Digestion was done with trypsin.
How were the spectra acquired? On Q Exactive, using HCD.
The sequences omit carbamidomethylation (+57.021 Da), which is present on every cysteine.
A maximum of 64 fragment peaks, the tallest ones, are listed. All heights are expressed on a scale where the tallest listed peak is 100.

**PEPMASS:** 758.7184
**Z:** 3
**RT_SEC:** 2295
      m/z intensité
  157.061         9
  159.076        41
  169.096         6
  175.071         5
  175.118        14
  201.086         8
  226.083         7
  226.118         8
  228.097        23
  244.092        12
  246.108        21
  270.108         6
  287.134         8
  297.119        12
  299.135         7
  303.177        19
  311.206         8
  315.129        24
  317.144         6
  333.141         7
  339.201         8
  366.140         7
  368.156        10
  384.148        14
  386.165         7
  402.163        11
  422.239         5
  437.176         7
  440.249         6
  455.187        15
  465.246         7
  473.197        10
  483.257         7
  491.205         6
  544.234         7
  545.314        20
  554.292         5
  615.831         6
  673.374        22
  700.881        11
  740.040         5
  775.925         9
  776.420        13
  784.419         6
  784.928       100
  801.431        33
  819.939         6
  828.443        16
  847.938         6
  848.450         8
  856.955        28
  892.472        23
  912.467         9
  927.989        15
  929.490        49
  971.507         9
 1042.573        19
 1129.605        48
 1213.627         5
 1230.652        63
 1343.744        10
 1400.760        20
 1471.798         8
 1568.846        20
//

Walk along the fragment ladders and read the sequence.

At charge 3+, a precursor m/z of 758.7184 gives a neutral mass of 2273.133 Da.

Stepping through the y ions from the C-terminus, beginning from water plus a proton (19.018):
y1 175.118: +156.100 = R
y2 303.177: +128.059 = Q
y ion 545.314: +242.137 = maybe E + L/I, or K + N; order not shown
y ion 673.374: +128.060 = Q
y ion 801.431: +128.057 = Q
y ion 929.490: +128.059 = Q
y ion 1042.573: +113.083 = L/I
y ion 1129.605: +87.032 = S
y ion 1230.652: +101.047 = T
y ion 1343.744: +113.092 = L/I
y ion 1400.760: +57.016 = G
y ion 1471.798: +71.038 = A
y ion 1568.846: +97.048 = P
Taking the last y ion from MH+ leaves 705.29 = an open gap

b-ion ladder, read starting at the N-terminus, from a single proton (1.007):
b2 159.076: +158.069 = maybe A + S, or G + T; order not shown
b3 246.108: +87.032 = S
b4 333.141: +87.033 = S
b6 491.205: +158.064 = maybe A + S, or G + T; order not shown

From b 491.205, y 1568.846 and the neutral mass: 215.10 = maybe N + T, or Q + S; order not shown

These singly charged ions give only part of the sequence: {158.069}SS{158.064}{215.10}PAGLTSLQQQ{242.137}QR. Mass does not tell L from I, so L stands for either.

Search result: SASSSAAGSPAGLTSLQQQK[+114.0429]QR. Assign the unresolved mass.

158.069 Da is SA, whose residues add up to 158.069.
158.064 Da is SA, whose residues add up to 158.069.
215.10 Da is AGS, whose residues add up to 215.091.
242.137 Da is K[+114.0429], whose residues add up to 242.138.
Whole peptide: calculated 2273.136 Da, measured 2273.133.

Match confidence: 0.99
Peaks accounted for: 175.118 [y1], 303.177 [y2], 545.314 [y3], 673.374 [y4], 801.431 [y5], 929.490 [y6], 465.246 [y6(2+)], 1042.573 [y7], 1129.605 [y8], 1230.652 [y9], 615.831 [y9(2+)], 1343.744 [y10], 1400.760 [y11], 700.881 [y11(2+)], 1471.798 [y12], 1568.846 [y13], 784.928 [y13(2+)], 828.443 [y14(2+)], 856.955 [y15(2+)], 892.472 [y16(2+)], 927.989 [y17(2+)], 971.507 [y18(2+)], 159.076 [b2], 246.108 [b3], 333.141 [b4], 491.205 [b6], 912.467 [y6-NH3], 1213.627 [y9-NH3], 775.925 [y13-H2O(2+)], 776.420 [y13-NH3(2+)], 228.097 [b3-H2O], 315.129 [b4-H2O], 402.163 [b5-H2O], 473.197 [b6-H2O], 544.234 [b7-H2O], 157.061 [int SS-H2O], 169.096 [int PA], 175.071 [int SS], 226.118 [int PAG], 287.134 [int SAAG], 317.144 [int SSAA], 339.201 [int PAGL], 440.249 [int PAGLT]